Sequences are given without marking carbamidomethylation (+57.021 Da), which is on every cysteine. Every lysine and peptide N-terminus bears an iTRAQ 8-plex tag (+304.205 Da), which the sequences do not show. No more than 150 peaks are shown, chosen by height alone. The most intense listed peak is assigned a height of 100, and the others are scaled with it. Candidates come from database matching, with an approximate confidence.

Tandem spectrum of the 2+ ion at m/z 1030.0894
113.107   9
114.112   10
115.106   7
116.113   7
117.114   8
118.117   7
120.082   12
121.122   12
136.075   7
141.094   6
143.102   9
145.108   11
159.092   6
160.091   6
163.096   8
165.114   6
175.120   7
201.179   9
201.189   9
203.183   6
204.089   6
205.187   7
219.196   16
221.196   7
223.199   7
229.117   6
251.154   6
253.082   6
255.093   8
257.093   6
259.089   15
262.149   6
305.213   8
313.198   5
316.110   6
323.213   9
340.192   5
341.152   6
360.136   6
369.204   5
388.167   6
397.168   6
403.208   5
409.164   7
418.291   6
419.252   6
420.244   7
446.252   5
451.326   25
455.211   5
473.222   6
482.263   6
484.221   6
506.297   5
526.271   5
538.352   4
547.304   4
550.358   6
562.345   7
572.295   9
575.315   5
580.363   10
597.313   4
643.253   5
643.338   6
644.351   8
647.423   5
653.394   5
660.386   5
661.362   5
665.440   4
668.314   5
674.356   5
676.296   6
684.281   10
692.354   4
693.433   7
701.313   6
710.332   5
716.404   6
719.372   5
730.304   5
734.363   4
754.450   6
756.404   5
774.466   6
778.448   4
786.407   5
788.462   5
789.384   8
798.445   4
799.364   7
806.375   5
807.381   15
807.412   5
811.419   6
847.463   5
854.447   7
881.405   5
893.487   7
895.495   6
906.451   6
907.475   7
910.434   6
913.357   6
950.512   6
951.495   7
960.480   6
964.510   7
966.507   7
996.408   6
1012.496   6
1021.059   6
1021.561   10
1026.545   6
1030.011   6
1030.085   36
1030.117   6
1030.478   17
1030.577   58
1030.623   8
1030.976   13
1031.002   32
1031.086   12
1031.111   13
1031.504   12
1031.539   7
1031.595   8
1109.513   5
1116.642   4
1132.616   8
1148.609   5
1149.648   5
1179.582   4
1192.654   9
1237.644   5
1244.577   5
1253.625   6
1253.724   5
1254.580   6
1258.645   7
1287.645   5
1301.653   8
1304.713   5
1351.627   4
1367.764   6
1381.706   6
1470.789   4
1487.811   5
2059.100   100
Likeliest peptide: NSWDVFAEILEK
Confidence: high
Cleavages seen: 9 of 11
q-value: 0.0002
Order not shown by the fragments: F6-E8
Ion assignments: tag reporter at 113.107, tag reporter at 114.112, tag reporter at 115.106, tag reporter at 116.113, tag reporter at 117.114, tag reporter at 118.117, tag reporter at 121.122, immonium W at 159.092, whole tag at 305.213, b1 at 419.252, y1 at 451.326, b2 at 506.297, y2-H2O at 562.345, y2 at 580.363, b3-H2O at 674.356, b3 at 692.354, y3 at 693.433, b4-H2O at 789.384, b4 at 807.381, b5 at 906.451, prec-H2O²⁺ at 1021.059, prec-NH3²⁺ at 1021.561, b8 at 1253.625, y9 at 1367.764

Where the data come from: The sample was sourced from Arachis hypogaea. Experimental condition: run type: fraction series; material: shell; extract: high-pH reversed-phase peptide fraction; itraq channels: mixed treatment conditions. Digestion of the proteins employed trypsin. Measurements were performed with TripleTOF 5600 as the instrument.